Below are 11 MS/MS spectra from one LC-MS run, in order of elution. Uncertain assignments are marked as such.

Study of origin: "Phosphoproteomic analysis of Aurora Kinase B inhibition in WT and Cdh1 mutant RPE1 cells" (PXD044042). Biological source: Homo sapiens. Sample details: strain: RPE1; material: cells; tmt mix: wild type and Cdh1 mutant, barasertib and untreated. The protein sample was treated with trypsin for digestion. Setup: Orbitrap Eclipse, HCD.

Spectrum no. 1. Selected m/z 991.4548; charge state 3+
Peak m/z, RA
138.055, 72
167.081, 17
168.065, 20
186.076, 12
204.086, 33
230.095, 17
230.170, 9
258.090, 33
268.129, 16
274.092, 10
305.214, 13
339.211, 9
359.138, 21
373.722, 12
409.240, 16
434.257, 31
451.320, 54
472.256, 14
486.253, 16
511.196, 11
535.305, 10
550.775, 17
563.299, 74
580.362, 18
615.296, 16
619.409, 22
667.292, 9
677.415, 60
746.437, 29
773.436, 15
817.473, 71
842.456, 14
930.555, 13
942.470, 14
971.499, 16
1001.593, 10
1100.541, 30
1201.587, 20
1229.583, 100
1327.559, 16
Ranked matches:
#1 [+304.2071]-EEPLS[+79.9663]EEEPC[+57.0215]TSTAIAS[+79.9663]PEK[+304.2071] (confidence 99%)
Interpreted peaks: 230.095 int(PC[+57.0215]-28), 258.090 int(PC[+57.0215]), 305.214 cleaved tag, 339.211 y3^2+, 359.138 int(PC[+57.0215]T), 373.722 y4-98^2+, 409.240 y5-98^2+, 434.257 b1, 451.320 y1, 535.305 a2, 563.299 b2, 580.362 y2, 677.415 y3, 746.437 y4-98, 773.436 b4, 817.473 y5-98, 842.456 b5-98, 930.555 y6-98, 971.499 b6-98, 1001.593 y7-98, 1100.541 b7-98, 1229.583 b8-98, 1327.559 b8

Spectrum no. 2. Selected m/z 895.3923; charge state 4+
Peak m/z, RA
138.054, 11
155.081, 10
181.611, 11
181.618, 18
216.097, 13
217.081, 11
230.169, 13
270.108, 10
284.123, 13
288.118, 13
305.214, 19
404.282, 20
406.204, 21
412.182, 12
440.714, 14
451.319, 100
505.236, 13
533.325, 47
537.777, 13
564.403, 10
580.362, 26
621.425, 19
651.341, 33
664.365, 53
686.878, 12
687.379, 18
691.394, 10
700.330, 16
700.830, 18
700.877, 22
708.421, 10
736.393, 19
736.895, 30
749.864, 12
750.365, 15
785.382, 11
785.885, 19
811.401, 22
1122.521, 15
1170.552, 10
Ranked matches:
#1 [+304.2071]-VEMM[+15.9949]S[+79.9663]EAALNGNGDDLNNYDSDDQEK[+304.2071] (confidence 75%)
#2 [+304.2071]-VEMM[+15.9949]SEAALNGNGDDLNNYDS[+79.9663]DDQEK[+304.2071] (confidence 15%)
The peaks do not settle the modification site.
Interpreted peaks (first sequence): 305.214 cleaved tag, 404.282 b1, 451.319 y1, 505.236 int(LNNY), 533.325 b2, 580.362 y2, 664.365 b3, 691.394 y3-17, 708.421 y3, 811.401 b4, 1122.521 y7-18

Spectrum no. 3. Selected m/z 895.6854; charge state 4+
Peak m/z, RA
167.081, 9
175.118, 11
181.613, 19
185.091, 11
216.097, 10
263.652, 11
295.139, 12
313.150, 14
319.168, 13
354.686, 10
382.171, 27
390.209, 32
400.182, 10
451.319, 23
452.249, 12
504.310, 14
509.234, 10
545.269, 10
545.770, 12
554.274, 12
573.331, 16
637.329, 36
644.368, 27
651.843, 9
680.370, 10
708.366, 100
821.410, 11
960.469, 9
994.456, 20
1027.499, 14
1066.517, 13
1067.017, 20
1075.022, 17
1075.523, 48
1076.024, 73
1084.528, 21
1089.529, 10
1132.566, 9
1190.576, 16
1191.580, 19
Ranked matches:
#1 [+304.2071]-M[+15.9949]GQAPSQSLLPPAQDQPRS[+79.9663]PVPSAFSDQSR (confidence 85%)
Interpreted peaks: 175.118 y1, 295.139 int(PSQ-18), 313.150 int(PSQ), 390.209 y3, 400.182 int(PSQS), 452.249 b1, 509.234 int(PPAQD), 573.331 b3-64, 637.329 b3, 644.368 b4-64, 680.370 a4, 708.366 b4, 994.456 y9, 1075.022 y20-98^2+, 1075.523 y10-18, 1089.529 b8-18, 1190.576 y11, 1191.580 y11 isotope

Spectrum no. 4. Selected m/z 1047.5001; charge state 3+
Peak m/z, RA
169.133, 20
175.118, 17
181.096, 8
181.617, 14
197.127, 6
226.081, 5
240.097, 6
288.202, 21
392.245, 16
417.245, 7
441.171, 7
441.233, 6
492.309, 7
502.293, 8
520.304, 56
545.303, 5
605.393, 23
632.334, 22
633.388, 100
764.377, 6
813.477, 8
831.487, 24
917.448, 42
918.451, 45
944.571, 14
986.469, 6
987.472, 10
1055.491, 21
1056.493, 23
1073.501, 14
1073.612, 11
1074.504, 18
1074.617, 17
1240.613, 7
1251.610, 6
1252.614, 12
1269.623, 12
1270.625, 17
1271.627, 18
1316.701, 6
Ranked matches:
#1 [+304.2071]-SQLPTLEQDGGTQNPVSS[+79.9663]PGMSQELR (confidence 95%)
Interpreted peaks: 169.133 int(PV-28), 175.118 y1, 197.127 int(PV), 288.202 y2, 392.245 b1, 417.245 y3, 441.233 int(PTLE), 492.309 a2, 502.293 b2-18, 520.304 b2, 545.303 y4, 605.393 a3, 632.334 y5, 633.388 b3, 813.477 b5-18, 831.487 b5, 917.448 y8, 918.451 y8 isotope, 944.571 b6, 986.469 y9-98, 1073.501 y10-98, 1073.612 b7, 1074.504 y10-98 isotope, 1269.623 y12-98, 1270.625 y12-98 isotope, 1271.627 y12-98 2nd isotope, 1316.701 b9

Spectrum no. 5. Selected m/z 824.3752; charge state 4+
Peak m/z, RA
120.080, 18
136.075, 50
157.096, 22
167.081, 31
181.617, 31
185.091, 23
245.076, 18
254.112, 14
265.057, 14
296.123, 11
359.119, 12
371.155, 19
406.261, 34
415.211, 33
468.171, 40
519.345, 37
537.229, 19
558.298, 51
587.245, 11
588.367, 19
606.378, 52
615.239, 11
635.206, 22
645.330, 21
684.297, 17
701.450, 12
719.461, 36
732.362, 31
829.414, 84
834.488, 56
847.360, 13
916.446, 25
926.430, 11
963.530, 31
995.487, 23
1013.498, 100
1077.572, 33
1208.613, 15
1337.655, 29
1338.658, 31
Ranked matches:
#1 [+304.2071]-TISIDENMEPS[+79.9663]PTGDFYPSPSSPAAGSR (confidence 85%)
#2 [+304.2071]-TISIDENMEPSPT[+79.9663]GDFYPSPSSPAAGSR (confidence 10%)
The peaks do not settle the modification site.
Interpreted peaks (first sequence): 120.080 Imm-F, 136.075 Imm-Y, 157.096 int(PS-28), 167.081 int(PS-18), 185.091 int(PS), 245.076 int(DE), 265.057 int(PS[+79.9663]), 359.119 int(DEN), 371.155 int(PTGD), 406.261 b1, 415.211 y9^2+, 519.345 b2, 558.298 y6, 588.367 b3-18, 606.378 b3, 635.206 int(PS[+79.9663]PTGD), 645.330 y7, 701.450 b4-18, 719.461 b4, 732.362 y8, 829.414 y9, 834.488 b5, 916.446 y10, 963.530 b6, 995.487 y11-18, 1013.498 y11, 1077.572 b7, 1208.613 b8, 1337.655 b9, 1338.658 b9 isotope

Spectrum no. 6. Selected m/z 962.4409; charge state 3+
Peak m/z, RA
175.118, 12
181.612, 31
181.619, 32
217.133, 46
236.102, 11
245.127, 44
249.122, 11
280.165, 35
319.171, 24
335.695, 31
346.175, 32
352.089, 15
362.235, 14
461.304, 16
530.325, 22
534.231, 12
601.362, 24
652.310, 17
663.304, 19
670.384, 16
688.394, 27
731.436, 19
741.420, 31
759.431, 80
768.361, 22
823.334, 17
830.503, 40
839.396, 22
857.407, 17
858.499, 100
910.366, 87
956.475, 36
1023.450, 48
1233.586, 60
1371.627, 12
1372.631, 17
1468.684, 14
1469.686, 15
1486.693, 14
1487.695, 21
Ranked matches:
#1 [+304.2071]-GVS[+79.9663]ASAVPFTPSS[+79.9663]PLLSC[+57.0215]SQEGSR (confidence 65%)
#2 [+304.2071]-GVS[+79.9663]ASAVPFT[+79.9663]PSSPLLSC[+57.0215]SQEGSR (confidence 20%)
#3 [+304.2071]-GVS[+79.9663]ASAVPFTPS[+79.9663]SPLLSC[+57.0215]SQEGSR (confidence 15%)
The peaks do not settle the modification site.
Interpreted peaks (first sequence): 175.118 y1, 217.133 int(PF-28), 245.127 int(PF), 249.122 int(FT), 319.171 y3, 346.175 int(PFT), 352.089 int(PSS[+79.9663]), 362.235 b1, 461.304 b2, 530.325 b3-98, 601.362 b4-98, 663.304 y6, 688.394 b5-98, 759.431 b6-98, 768.361 b5-18, 823.334 y7, 839.396 b6-18, 857.407 b6, 858.499 b7-98, 910.366 y8, 956.475 b7, 1023.450 y9, 1233.586 y11, 1486.693 y14-98, 1487.695 y14-98 isotope

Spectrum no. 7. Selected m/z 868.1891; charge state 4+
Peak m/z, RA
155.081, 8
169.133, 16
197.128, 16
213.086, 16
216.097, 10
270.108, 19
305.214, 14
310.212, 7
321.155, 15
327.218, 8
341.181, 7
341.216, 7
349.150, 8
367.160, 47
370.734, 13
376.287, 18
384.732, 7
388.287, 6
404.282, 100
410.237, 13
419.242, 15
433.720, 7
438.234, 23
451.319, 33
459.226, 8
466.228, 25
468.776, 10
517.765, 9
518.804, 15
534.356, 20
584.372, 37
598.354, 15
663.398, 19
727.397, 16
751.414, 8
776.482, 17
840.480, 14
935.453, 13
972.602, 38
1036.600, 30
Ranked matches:
#1 [+304.2071]-VPT[+79.9663]PSSVASAETNSQQPGPDVPVLEM[+15.9949]K[+304.2071] (confidence 90%)
Interpreted peaks: 155.081 int(PG), 169.133 int(VP-28), 197.128 int(VP), 213.086 int(PD), 216.097 int(TN), 270.108 int(GPD), 305.214 cleaved tag, 310.212 int(PVL), 367.160 int(PGPD), 376.287 a1, 404.282 b1, 451.319 y1, 466.228 int(PGPDV), 518.804 y6^2+, 534.356 y2-64, 584.372 b3-98, 598.354 y2, 663.398 y3-64, 727.397 y3, 751.414 y11^2+, 776.482 y4-64, 840.480 y4, 935.453 b6-18, 972.602 y6-64, 1036.600 y6

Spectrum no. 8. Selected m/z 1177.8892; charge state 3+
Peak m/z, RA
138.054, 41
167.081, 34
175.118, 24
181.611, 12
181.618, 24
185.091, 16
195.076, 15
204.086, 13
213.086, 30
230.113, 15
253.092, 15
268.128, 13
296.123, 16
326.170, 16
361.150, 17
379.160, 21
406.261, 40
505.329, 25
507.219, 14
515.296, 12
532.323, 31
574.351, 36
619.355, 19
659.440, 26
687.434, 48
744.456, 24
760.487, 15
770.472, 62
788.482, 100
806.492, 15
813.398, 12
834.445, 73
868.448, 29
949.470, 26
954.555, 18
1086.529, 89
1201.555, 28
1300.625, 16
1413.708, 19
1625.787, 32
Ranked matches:
#1 [+304.2071]-TVS[+79.9663]LTPSPTTQVET[+79.9663]PDLVDHDNTSPLFR (confidence 40%)
#2 [+304.2071]-TVS[+79.9663]LTPS[+79.9663]PTTQVETPDLVDHDNTSPLFR (confidence 35%)
#3 [+304.2071]-TVS[+79.9663]LTPSPTT[+79.9663]QVETPDLVDHDNTSPLFR (confidence 5%)
#4 [+304.2071]-TVS[+79.9663]LTPSPT[+79.9663]TQVETPDLVDHDNTSPLFR (confidence 5%)
The peaks do not settle the modification site.
Interpreted peaks (first sequence): 167.081 int(PS-18), 175.118 y1, 185.091 int(PS), 213.086 int(PD), 230.113 int(TQ), 253.092 int(DH), 326.170 int(PDL), 406.261 b1, 505.329 b2, 515.296 y4-17, 532.323 y4, 574.351 b3-98, 619.355 y5, 687.434 b4-98, 788.482 b5-98, 813.398 y14^2+, 834.445 y7, 868.448 b5-18, 949.470 y8, 1086.529 y9, 1201.555 y10, 1300.625 y11, 1413.708 y12, 1625.787 y14

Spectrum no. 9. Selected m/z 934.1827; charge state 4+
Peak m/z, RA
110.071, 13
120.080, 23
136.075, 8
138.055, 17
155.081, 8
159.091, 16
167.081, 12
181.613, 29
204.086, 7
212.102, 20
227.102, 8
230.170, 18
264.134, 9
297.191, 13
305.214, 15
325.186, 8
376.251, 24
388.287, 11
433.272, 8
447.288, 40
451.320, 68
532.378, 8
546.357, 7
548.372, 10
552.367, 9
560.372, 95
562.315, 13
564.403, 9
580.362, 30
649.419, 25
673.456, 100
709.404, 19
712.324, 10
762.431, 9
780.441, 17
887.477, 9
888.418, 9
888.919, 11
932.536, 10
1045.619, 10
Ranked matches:
#1 [+304.2071]-AALIPGGLS[+79.9663]DGQFYS[+79.9663]PPESEAGSEEAEEK[+304.2071] (confidence 35%)
#2 [+304.2071]-AALIPGGLSDGQFYS[+79.9663]PPESEAGS[+79.9663]EEAEEK[+304.2071] (confidence 15%)
#3 [+304.2071]-AALIPGGLSDGQFYS[+79.9663]PPES[+79.9663]EAGSEEAEEK[+304.2071] (confidence 15%)
#4 [+304.2071]-AALIPGGLS[+79.9663]DGQFYSPPESEAGS[+79.9663]EEAEEK[+304.2071] (confidence 5%)
The peaks do not settle the modification site.
Interpreted peaks (first sequence): 120.080 Imm-F, 136.075 Imm-Y, 155.081 int(PG), 212.102 int(PGG), 227.102 int(PE), 305.214 cleaved tag, 325.186 int(IPGG), 376.251 b1, 447.288 b2, 451.320 y1, 532.378 a3, 560.372 b3, 580.362 y2, 673.456 b4, 709.404 y3, 762.431 y4-18, 780.441 y4, 888.418 y14-17^2+, 888.919 y14-17^2+ isotope

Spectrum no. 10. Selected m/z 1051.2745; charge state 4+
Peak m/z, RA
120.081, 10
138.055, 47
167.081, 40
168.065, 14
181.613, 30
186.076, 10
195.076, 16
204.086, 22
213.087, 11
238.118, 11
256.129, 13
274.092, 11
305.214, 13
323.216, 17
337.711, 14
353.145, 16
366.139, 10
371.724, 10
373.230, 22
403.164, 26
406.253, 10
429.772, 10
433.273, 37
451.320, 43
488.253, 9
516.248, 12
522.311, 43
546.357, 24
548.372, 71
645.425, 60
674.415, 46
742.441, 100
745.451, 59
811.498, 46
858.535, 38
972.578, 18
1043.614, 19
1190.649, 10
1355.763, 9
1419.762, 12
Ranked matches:
#1 [+304.2071]-QLQAINAM[+15.9949]IDPDGTLEALNNMGFPSAM[+15.9949]LPS[+79.9663]PPK[+304.2071] (confidence 55%)
#2 [+304.2071]-QLQAINAM[+15.9949]IDPDGTLEALNNM[+15.9949]GFPSAMLPS[+79.9663]PPK[+304.2071] (confidence 30%)
The peaks do not settle the modification site.
Interpreted peaks (first sequence): 120.081 Imm-F, 213.087 int(DP), 238.118 int(PSA-18), 256.129 int(PSA), 305.214 cleaved tag, 323.216 y3^2+, 403.164 int(PSAM[+15.9949]), 406.253 y5-98^2+, 433.273 b1, 451.320 y1, 516.248 int(PSAM[+15.9949]L), 546.357 b2, 548.372 y2, 645.425 y3, 674.415 b3, 745.451 b4, 811.498 y5-98, 858.535 b5, 972.578 b6, 1043.614 b7, 1190.649 b8

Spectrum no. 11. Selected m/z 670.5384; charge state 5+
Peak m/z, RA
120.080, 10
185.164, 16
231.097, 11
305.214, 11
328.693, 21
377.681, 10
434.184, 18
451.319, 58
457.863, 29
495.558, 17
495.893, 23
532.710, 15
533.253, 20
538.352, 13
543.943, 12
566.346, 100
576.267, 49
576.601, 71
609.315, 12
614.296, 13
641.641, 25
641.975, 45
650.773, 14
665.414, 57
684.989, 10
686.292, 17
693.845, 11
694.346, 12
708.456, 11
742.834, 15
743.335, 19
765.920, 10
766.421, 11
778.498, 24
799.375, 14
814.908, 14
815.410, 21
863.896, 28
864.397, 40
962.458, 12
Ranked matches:
#1 [+304.2071]-RGS[+79.9663]S[+79.9663]PDVHALLEITEESDAVLVDK[+304.2071] (confidence 90%)
Interpreted peaks: 231.097 int(TE), 305.214 cleaved tag, 377.681 b4-98^2+, 434.184 b8^3+, 451.319 y1, 457.863 b9^3+, 495.558 b10^3+, 495.893 b10^3+ isotope, 532.710 b6^2+, 533.253 b11^3+, 566.346 y2, 576.267 b12^3+, 576.601 b12^3+ isotope, 650.773 b8^2+, 665.414 y3, 686.292 b9^2+, 693.845 b10-98^2+, 694.346 b10-98^2+ isotope, 742.834 b10^2+, 743.335 b10^2+ isotope, 778.498 y4, 799.375 b11^2+, 814.908 b12-98^2+, 815.410 b12-98^2+ isotope, 863.896 b12^2+, 864.397 b12^2+ isotope, 962.458 b14-17^2+